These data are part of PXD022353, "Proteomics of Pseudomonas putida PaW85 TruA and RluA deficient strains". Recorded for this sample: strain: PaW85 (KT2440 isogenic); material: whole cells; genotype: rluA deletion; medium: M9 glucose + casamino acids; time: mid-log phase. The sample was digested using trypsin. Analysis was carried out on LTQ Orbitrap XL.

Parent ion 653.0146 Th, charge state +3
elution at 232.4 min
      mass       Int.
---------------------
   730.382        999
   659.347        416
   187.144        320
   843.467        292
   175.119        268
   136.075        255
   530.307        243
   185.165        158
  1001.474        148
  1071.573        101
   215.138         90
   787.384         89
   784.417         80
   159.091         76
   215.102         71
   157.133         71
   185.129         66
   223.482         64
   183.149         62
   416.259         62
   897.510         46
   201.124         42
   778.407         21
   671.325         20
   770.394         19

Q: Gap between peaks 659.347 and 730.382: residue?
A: That is a gap of 71.035, so it matches alanine (A) (residue mass 71.037).

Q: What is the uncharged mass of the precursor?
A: Computed: 1956.022 Da. Method: (m/z − 1.00728) × 3.

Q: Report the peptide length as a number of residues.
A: 19 residues.

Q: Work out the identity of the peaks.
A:
y1: 175.119
y4: 416.259
y5: 530.307
y6: 659.347
y7: 730.382
y8: 843.467
y10: 1071.573
b2: 215.138
b8: 787.384
b10: 1001.474
y15-NH3^2+: 770.394
a2: 187.144
int LA-CO: 157.133
int LA: 185.129
int VD: 215.102

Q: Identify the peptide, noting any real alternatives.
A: TLGEASQ(deam)VVDLLAENGLAR
Conf.: 0.85